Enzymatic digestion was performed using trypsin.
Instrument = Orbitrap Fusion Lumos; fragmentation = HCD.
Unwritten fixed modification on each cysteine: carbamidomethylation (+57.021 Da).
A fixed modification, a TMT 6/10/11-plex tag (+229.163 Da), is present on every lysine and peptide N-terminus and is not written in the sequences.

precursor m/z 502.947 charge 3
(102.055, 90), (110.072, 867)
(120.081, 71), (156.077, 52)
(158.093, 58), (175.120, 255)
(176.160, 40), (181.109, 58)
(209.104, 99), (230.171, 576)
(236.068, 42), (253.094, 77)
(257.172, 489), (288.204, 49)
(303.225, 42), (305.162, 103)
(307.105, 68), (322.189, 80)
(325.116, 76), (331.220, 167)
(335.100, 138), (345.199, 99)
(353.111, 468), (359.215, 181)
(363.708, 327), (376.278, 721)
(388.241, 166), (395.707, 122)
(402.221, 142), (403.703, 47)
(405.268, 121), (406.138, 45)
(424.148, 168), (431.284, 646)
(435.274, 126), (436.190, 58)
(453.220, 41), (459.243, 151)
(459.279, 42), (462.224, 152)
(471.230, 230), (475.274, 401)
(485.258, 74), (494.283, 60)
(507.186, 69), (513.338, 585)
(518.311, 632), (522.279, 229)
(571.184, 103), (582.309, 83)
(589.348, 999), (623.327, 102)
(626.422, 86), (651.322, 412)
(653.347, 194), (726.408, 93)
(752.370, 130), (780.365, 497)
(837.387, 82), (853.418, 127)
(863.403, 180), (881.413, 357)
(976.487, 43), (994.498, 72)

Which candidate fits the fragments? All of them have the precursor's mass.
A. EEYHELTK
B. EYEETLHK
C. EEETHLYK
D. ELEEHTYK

Option B.

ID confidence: 99%
Matched peaks: 102.06 -> Imm-E, 110.07 -> Imm-H, 230.17 -> intact tag, 257.17 -> y2++, 331.22 -> a1, 359.22 -> b1, 376.28 -> y1, 494.28 -> a2, 513.34 -> y2, 522.28 -> b2, 623.33 -> a3, 626.42 -> y3, 651.32 -> b3, 752.37 -> a4, 780.37 -> b4, 853.42 -> a5, 863.40 -> b5-H2O, 881.41 -> b5, 976.49 -> b6-H2O, 994.50 -> b6